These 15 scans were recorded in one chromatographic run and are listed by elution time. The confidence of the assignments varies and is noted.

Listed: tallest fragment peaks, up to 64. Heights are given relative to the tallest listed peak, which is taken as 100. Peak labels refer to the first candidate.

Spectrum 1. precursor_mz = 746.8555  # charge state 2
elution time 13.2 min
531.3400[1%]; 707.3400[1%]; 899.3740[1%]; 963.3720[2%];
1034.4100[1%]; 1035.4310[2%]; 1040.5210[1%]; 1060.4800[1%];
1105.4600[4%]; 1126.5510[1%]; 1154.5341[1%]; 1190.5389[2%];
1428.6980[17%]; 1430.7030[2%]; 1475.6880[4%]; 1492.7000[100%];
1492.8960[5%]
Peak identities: precursor = 1492.7000; b10 = 1105.4600; b8 = 963.3720; b9 = 1034.4100
Rank 1: EM(ox)DREASQAALQK (0.90)
Modified residues: oxidation on M2 | Precursor mass error: -1.5 ppm | Share of listed intensity explained: 73% | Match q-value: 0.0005 | Source protein: Cocaine esterase (CES2, O00748) | Taxon: Homo sapiens

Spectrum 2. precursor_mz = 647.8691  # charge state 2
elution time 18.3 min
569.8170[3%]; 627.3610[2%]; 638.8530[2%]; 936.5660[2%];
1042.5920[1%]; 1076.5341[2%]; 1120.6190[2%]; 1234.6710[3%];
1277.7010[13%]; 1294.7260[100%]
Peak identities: precursor = 1294.7260; b10 = 1120.6190; precursor-H2O++ = 638.8530; y8 = 936.5660
Rank 1: SRDVAPLPQRR (0.60)

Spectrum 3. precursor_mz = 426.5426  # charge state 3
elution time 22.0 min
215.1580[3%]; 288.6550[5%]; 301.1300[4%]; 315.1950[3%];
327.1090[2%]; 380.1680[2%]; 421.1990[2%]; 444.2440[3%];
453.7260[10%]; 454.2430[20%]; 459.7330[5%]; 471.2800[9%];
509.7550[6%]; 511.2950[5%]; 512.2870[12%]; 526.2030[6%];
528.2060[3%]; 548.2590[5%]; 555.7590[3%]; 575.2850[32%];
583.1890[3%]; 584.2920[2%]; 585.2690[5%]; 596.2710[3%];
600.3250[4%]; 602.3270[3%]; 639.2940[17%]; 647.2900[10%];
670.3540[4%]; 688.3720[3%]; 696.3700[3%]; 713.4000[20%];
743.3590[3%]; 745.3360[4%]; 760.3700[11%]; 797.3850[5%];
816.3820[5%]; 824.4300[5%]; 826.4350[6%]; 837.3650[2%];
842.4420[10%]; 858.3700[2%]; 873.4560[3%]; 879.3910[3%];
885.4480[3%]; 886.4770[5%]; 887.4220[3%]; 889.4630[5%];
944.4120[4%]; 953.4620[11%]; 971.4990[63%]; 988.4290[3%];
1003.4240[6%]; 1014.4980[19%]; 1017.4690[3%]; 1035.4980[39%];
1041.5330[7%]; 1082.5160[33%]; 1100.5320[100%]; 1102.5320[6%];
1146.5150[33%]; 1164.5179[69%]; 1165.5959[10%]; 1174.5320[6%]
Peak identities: y9-CH4SO = 1100.5320; y9 = 1164.5179; y8 = 1035.4980; y9-H2O = 1146.5150; y6-CH4SO = 713.4000; y6-NH3 = 760.3700; y5-NH3 = 647.2900; y7-CH4SO = 842.4420; y7++ = 453.7260; y4-CH4SO = 471.2800; y5-CH4SO = 600.3250; b6 = 743.3590; y8-H2O = 1017.4690
Rank 1: LEEELEGM(ox)RR (0.90)
Modified residues: oxidation on M8 | Precursor mass error: -1.7 ppm | Share of listed intensity explained: 46% | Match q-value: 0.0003 | Source protein: Desmoplakin (DSP, P15924) | Taxon: Homo sapiens

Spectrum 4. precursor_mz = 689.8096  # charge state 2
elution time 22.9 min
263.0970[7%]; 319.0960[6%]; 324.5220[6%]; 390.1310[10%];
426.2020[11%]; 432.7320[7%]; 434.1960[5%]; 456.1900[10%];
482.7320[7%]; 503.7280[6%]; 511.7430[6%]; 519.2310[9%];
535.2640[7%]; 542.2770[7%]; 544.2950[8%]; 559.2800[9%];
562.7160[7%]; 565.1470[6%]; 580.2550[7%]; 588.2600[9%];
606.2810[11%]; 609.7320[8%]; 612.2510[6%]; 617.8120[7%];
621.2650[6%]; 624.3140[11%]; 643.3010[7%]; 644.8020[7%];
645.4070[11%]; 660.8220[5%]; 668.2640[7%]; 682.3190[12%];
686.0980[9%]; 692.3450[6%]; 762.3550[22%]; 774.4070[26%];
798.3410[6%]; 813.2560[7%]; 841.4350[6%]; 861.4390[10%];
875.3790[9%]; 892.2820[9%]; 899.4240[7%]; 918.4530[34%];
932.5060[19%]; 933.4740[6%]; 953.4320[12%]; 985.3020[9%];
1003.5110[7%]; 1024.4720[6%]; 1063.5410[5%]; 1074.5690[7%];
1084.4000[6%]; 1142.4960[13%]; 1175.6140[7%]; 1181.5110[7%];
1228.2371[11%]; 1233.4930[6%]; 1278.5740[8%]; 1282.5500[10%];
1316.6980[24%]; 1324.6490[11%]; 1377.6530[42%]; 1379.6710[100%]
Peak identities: y10 = 918.4530; y8 = 774.4070; y9 = 861.4390; b3 = 390.1310; y5 = 535.2640; b2 = 319.0960
Rank 1: (ac)-M(ox)EAAGSPAATETGK (0.90)
Modified residues: acetylation on the N-terminus and oxidation on M1 | Precursor mass error: -2.6 ppm | Share of listed intensity explained: 13% | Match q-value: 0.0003 | Source protein: Partner of Y14 and mago (PYM1, Q9BRP8) | Taxon: Homo sapiens

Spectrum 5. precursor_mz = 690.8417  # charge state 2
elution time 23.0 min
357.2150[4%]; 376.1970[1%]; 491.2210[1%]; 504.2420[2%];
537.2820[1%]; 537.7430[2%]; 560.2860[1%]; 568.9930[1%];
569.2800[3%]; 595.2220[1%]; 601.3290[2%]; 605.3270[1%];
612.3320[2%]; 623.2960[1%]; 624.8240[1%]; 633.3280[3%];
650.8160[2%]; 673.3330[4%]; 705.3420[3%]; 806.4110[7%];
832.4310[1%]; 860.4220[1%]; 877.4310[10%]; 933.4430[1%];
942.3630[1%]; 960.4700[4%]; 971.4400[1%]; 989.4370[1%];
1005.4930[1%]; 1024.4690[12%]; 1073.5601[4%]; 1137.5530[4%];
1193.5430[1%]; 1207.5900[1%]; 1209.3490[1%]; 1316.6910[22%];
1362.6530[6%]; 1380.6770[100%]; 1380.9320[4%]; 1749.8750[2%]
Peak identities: precursor = 1380.6770; y9 = 1024.4690; y8 = 877.4310; y7 = 806.4110; y10-CH4SO = 1073.5601; b3 = 357.2150; y9-CH4SO = 960.4700; y10 = 1137.5530; y11++ = 633.3280; y6 = 705.3420; y10++ = 569.2800; b4 = 504.2420; y11-CH4SO++ = 601.3290; b6-CH4SO = 612.3320; y11-NH3++ = 624.8240; y4 = 491.2210; b9 = 1005.4930; y10-CH4SO++ = 537.2820; y10-H2O++ = 560.2860; y3 = 376.1970; y8-NH3 = 860.4220
Rank 1: DKIM(ox)ATTIDNSR (0.99)
Modified residues: oxidation on M4 | Precursor mass error: -1.9 ppm | Share of listed intensity explained: 75% | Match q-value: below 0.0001 | Source protein: Keratin, type I cytoskeletal 15 (KRT15, P19012) | Taxon: Homo sapiens

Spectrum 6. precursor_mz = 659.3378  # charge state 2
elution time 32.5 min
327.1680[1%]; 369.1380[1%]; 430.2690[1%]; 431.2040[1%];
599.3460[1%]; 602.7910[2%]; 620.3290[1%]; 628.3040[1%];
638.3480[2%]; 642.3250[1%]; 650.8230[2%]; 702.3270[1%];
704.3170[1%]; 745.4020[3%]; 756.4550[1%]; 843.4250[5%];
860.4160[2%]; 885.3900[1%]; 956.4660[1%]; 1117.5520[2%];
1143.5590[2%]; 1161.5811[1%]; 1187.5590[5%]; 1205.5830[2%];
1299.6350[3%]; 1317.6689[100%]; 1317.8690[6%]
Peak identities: precursor = 1317.6689; y11-NH3 = 1187.5590; b11 = 1143.5590; y7 = 860.4160; y10 = 1117.5520; precursor-NH3++ = 650.8230; y11++ = 602.7910; b7 = 702.3270; b4-H2O = 327.1680; y8-NH3 = 956.4660
Rank 1: LSGSLDEEVGRR (0.90)
Modified residues: none | Precursor mass error: -5.6 ppm | Share of listed intensity explained: 77% | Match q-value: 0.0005 | Source protein: Envoplakin (EVPL, Q92817) | Taxon: Homo sapiens

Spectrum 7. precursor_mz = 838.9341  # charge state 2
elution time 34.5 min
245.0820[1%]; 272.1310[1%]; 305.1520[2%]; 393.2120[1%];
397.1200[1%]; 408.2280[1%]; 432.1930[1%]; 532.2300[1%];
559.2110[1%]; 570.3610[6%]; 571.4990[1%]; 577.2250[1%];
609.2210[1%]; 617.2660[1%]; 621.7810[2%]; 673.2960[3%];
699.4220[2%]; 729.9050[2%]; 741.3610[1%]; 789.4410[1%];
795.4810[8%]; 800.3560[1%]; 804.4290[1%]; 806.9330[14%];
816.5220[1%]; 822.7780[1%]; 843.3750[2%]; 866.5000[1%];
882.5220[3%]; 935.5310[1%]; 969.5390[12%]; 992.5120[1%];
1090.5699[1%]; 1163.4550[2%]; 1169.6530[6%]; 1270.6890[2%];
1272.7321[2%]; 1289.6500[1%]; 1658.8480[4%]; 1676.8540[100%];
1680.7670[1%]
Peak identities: precursor = 1676.8540; precursor-CH4SO++ = 806.9330; y9 = 969.5390; y7 = 795.4810; y5 = 570.3610; y11 = 1169.6530; y8 = 882.5220; y14++ = 729.9050; y12 = 1270.6890; b6-H2O = 577.2250
Rank 1: AM(ox)STTSISSPQPGKLR (0.90)
Modified residues: oxidation on M2 | Precursor mass error: -1.6 ppm | Share of listed intensity explained: 78% | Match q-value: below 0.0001 | Source protein: Drebrin-like protein (DBNL, Q9UJU6) | Taxon: Homo sapiens

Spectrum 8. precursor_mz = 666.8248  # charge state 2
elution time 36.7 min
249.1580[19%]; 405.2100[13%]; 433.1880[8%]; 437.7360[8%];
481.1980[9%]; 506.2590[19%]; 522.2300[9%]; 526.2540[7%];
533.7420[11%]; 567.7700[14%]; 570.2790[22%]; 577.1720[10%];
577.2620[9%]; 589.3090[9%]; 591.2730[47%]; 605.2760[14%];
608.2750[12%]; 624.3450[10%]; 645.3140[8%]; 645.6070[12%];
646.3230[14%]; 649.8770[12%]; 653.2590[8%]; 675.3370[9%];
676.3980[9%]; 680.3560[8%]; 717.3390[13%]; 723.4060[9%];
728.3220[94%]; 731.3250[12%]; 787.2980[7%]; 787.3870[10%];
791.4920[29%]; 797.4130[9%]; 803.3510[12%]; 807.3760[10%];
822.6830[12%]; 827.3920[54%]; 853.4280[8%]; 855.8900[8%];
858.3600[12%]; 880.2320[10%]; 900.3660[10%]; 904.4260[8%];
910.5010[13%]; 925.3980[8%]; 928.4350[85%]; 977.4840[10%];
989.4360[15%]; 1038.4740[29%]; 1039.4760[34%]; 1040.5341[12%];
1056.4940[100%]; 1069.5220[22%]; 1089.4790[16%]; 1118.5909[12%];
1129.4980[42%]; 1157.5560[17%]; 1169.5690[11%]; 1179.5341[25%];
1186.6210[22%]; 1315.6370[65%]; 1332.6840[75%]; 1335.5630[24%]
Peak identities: y9 = 1056.4940; y6 = 728.3220; y8 = 928.4350; y7 = 827.3920; y9-NH3 = 1039.4760; y9-H2O = 1038.4740; a2 = 249.1580; b4 = 506.2590; b3 = 405.2100; y10 = 1169.5690
Rank 1: YIQTVYSTSDR (0.99)
Modified residues: none | Precursor mass error: -0.5 ppm | Share of listed intensity explained: 35% | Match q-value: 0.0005 | Source protein: Sciellin (SCEL, O95171) | Taxon: Homo sapiens

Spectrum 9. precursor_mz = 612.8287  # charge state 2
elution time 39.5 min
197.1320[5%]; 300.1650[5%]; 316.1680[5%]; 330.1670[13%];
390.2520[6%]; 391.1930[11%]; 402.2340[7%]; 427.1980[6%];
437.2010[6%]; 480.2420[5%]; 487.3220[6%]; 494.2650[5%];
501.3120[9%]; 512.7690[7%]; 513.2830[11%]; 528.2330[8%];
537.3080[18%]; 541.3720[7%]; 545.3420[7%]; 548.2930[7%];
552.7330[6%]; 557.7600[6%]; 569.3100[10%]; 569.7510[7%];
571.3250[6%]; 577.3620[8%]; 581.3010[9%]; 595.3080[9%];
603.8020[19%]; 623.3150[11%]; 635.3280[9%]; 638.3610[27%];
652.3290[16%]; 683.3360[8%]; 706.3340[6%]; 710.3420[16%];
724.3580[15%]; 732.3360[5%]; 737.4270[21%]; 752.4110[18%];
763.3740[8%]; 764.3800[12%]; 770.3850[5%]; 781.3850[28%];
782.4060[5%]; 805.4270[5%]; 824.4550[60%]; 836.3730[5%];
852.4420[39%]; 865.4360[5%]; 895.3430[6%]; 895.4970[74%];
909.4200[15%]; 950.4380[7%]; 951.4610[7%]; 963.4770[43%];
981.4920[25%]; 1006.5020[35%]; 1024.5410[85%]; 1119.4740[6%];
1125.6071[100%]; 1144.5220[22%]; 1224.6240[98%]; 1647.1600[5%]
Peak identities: y10 = 1024.5410; y9 = 895.4970; y8 = 824.4550; b10-H2O = 963.4770; y6 = 638.3610; b10 = 981.4920; y7 = 737.4270; b7 = 724.3580; b3 = 330.1670; y11++ = 569.3100; y5 = 501.3120; y10++ = 512.7690; y4 = 402.2340; b8-H2O = 805.4270
Rank 1: SIEASVHVSAPK (0.99)
Modified residues: none | Precursor mass error: -6.7 ppm | Share of listed intensity explained: 37% | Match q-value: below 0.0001 | Source protein: Protein AHNAK2 (AHNAK2, Q8IVF2) | Taxon: Homo sapiens

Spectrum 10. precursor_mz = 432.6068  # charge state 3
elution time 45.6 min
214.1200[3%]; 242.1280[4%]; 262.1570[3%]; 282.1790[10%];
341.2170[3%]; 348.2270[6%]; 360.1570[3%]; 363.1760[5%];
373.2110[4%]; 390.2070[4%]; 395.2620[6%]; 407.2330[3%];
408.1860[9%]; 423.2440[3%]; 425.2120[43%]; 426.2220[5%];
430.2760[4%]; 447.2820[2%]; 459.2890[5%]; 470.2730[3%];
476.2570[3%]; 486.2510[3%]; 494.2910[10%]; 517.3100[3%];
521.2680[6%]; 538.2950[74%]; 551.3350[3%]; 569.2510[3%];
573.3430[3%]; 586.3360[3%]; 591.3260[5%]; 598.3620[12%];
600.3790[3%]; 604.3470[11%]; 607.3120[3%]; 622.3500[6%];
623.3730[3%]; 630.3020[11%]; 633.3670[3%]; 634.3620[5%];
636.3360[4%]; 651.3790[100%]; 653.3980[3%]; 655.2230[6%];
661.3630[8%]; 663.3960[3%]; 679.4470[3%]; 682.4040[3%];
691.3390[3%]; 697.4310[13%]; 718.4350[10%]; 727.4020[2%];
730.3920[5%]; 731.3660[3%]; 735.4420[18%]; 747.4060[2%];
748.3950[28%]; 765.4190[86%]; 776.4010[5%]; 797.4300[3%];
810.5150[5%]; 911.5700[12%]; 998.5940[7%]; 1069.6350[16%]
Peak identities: y10 = 1069.6350; y6 = 697.4310; y5 = 598.3620; y8 = 911.5700; y9 = 998.5940; y7 = 810.5150; y8-H2O++ = 447.2820
Rank 1: LLASTLVHSVKK (0.90)
Modified residues: none | Precursor mass error: +1.0 ppm | Share of listed intensity explained: 11% | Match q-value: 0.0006 | Source protein: Bcl-2-associated transcription factor 1 (BCLAF1, Q9NYF8) | Taxon: Homo sapiens

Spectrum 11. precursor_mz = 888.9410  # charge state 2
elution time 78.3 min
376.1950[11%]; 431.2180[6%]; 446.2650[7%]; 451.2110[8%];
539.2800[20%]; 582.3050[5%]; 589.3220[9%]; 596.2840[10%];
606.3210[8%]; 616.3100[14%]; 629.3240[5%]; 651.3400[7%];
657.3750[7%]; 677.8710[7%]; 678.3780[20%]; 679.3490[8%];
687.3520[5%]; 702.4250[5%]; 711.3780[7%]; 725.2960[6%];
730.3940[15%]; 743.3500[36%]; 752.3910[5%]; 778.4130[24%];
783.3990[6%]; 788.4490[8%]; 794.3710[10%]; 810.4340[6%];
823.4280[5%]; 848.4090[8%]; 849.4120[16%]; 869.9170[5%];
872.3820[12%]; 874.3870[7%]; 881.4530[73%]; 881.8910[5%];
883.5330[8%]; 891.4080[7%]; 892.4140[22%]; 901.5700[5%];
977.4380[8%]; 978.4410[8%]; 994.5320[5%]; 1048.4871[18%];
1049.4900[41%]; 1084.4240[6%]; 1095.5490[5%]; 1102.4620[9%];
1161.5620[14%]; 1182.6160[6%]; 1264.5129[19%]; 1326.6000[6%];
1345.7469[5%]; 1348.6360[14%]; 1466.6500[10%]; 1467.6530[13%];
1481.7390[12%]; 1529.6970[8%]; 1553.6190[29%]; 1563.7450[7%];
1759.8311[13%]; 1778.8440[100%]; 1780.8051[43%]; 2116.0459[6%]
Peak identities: y10 = 1048.4871; y11 = 1161.5620; b5 = 616.3100; y9 13C = 978.4410; y6 = 606.3210; y9 = 977.4380; y8 = 848.4090; b6-H2O = 711.3780; b7-NH3 = 783.3990
Rank 1: TLSQWIAENQDSLGSK (0.90)
Modified residues: none | Precursor mass error: -0.9 ppm | Share of listed intensity explained: 10% | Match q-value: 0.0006 | Source protein: Mannose-6-phosphate isomerase (MPI, P34949) | Taxon: Homo sapiens

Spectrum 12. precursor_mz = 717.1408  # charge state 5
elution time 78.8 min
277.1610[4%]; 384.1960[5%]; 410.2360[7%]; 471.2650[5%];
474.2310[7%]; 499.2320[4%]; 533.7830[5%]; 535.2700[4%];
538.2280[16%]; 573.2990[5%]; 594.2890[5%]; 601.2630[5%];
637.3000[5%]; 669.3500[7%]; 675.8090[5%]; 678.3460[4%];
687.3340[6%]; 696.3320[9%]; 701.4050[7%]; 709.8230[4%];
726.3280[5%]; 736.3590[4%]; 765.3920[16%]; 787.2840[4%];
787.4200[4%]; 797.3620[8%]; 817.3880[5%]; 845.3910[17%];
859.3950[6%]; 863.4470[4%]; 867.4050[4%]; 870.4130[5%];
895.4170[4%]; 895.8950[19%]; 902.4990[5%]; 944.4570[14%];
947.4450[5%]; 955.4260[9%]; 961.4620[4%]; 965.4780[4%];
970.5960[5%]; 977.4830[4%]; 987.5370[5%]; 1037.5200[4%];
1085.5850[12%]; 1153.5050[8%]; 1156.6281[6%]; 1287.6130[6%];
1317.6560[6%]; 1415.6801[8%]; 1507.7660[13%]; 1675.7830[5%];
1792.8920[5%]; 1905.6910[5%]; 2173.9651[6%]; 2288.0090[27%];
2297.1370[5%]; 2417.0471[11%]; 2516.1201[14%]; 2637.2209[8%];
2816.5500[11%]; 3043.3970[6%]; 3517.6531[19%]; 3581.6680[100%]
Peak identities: precursor = 3581.6680; b14++ = 895.8950; b6 = 845.3910; y4 = 538.2280; y6 = 765.3920; b7 = 944.4570; b20 = 2516.1201; y13 = 1507.7660; b19 = 2417.0471; y12-NH3++ = 696.3320; y4-CH4SO = 474.2310; b17 = 2173.9651; a6 = 817.3880; b9++ = 594.2890; y5 = 637.3000; y5-CH4SO = 573.2990; y9++ = 533.7830
Rank 1: WERPFEVKDTEEEDFHVDQVTTVKVPM(ox)M(ox)K (0.90)
Modified residues: oxidation on M27 and oxidation on M28 | Precursor mass error: -5.0 ppm | Share of listed intensity explained: 47% | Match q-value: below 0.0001 | Source protein: Alpha-1-antitrypsin (SERPINA1, P01009) | Taxon: Homo sapiens

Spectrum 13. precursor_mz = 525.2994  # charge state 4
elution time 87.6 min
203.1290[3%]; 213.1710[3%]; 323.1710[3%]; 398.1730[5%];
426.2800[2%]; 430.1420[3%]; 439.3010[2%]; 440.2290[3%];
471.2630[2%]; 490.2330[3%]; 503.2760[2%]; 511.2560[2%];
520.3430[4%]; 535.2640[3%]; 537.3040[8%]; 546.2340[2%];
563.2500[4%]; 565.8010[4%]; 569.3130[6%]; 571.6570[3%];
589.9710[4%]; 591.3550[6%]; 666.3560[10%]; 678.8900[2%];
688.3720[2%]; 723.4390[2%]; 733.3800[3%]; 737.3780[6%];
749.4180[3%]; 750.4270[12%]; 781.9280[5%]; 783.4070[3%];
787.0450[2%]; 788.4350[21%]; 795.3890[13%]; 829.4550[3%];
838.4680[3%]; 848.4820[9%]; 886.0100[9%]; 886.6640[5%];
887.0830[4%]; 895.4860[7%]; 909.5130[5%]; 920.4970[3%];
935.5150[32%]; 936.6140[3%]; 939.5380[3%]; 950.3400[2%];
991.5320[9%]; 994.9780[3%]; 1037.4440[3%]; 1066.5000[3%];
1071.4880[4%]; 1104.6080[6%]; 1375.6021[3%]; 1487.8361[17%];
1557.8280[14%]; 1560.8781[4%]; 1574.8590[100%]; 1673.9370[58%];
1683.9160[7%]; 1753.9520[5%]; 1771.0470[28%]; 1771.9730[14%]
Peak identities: y15 = 1771.0470; y15++ = 886.0100; y5 = 591.3550; b15-H2O++ = 829.4550; b15++ = 838.4680; b8-H2O++ = 471.2630; y6-NH3 = 688.3720; b13+++ = 503.2760
Rank 1: QAQKDFLKALHINPAYIK (0.60)

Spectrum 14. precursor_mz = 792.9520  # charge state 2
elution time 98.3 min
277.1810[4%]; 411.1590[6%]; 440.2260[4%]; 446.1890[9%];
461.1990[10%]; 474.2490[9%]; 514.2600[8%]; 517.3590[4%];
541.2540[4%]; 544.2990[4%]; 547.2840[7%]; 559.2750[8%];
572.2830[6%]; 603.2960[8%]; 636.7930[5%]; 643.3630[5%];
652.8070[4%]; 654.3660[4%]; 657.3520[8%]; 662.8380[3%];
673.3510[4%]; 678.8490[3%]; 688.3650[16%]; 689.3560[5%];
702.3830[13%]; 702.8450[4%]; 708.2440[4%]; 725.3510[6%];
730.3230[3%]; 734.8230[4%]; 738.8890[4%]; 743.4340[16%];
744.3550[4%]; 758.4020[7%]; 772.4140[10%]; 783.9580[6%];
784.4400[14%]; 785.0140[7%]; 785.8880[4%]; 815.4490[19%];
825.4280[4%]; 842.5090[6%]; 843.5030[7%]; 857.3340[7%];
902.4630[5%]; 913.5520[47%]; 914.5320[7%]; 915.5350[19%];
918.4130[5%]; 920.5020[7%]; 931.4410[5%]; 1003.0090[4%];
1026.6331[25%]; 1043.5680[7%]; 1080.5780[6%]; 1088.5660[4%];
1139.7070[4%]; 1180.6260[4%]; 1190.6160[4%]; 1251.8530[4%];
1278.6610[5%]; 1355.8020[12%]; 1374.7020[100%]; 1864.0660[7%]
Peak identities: y8 = 913.5520; y9 = 1026.6331; y6 = 743.4340; precursor-NH3++ = 784.4400; y12 = 1355.8020; b4 = 446.1890; b5 = 559.2750; y7 = 842.5090; precursor-H2O++ = 783.9580; b11-NH3 = 1180.6260; y10 = 1139.7070; b5-H2O = 541.2540; b8-NH3 = 825.4280
Rank 1: QTSEILAVQNLLQK (0.90)
Modified residues: none | Precursor mass error: +0.7 ppm | Share of listed intensity explained: 28% | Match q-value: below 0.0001 | Source protein: Uveal autoantigen with coiled-coil domains and ankyrin repeats (UACA, Q9BZF9) | Taxon: Homo sapiens

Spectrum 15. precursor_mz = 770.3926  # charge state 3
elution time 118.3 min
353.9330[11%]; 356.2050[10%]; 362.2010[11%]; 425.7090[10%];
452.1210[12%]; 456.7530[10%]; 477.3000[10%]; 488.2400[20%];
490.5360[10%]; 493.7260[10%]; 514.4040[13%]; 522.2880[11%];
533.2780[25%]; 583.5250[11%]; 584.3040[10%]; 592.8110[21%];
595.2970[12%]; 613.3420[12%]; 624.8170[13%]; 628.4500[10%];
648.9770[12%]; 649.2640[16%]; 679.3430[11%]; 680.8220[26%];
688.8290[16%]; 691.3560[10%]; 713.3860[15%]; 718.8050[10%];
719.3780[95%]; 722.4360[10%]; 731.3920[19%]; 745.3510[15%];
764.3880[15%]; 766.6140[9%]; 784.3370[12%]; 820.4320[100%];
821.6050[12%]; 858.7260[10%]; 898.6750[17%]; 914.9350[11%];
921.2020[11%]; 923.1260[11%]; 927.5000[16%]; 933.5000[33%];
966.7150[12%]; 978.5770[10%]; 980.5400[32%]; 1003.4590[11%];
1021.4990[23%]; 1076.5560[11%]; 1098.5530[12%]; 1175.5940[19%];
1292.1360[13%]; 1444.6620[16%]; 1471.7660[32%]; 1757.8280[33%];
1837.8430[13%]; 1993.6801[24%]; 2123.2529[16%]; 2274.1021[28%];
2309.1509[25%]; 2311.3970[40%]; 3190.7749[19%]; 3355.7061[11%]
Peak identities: y7 = 820.4320; y6 = 719.3780; y8 = 933.5000; precursor = 2309.1509; y4 = 533.2780; y10 = 1175.5940; b11++ = 688.8290; precursor-H2O+++ = 764.3880; b10++ = 624.8170; b5 = 613.3420; y9-H2O++ = 522.2880; b8-H2O = 1003.4590
Rank 1: QKEVQM(ox)NFLNQLTSVFNPR (0.90)
Modified residues: oxidation on M6 | Precursor mass error: -3.2 ppm | Share of listed intensity explained: 32% | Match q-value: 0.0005 | Source protein: E3 ubiquitin-protein ligase UBR4 (UBR4, Q5T4S7) | Taxon: Homo sapiens

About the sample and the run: Organism: Homo sapiens. Conditions of this sample: material: esophageal biopsy. Protein digestion was performed with trypsin. Mass spectrometer: timsTOF Pro 2.